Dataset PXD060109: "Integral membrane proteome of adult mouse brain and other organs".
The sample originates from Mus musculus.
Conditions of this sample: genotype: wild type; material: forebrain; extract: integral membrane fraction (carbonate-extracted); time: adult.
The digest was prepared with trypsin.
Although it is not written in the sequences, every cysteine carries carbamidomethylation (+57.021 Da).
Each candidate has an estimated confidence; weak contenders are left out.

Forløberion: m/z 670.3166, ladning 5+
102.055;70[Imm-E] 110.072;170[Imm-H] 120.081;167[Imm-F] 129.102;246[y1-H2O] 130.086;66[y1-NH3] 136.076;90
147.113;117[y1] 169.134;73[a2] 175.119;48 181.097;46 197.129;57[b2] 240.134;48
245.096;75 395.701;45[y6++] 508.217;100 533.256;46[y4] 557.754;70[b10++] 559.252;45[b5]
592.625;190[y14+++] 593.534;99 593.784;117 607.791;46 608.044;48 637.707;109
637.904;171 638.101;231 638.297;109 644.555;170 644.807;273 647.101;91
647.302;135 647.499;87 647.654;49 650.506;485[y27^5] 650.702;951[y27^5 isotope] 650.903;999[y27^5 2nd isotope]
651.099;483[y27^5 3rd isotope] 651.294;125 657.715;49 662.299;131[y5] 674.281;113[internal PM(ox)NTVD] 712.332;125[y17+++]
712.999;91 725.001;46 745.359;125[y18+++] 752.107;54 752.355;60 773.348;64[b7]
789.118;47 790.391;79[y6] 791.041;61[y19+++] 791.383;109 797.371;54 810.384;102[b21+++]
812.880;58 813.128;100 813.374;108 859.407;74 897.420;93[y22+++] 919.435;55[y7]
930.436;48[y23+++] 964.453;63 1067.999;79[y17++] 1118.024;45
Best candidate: VPM(ox)NTVDFGHVTEEWRDLQSAEKEEQEK, 90%
Modified residues: oxidation on M3; Molecular formula: C143H219N39O52S; Monoisotopic mass: 3346.5412 Da; Explained intensity: 62%; Bonds covered: 14 of 27; From protein: Synaptotagmin-1 (Syt1, P46096); Position in protein: 245-272; Protein's organism: Mus musculus; Precursor neutral mass: 3346.547 Da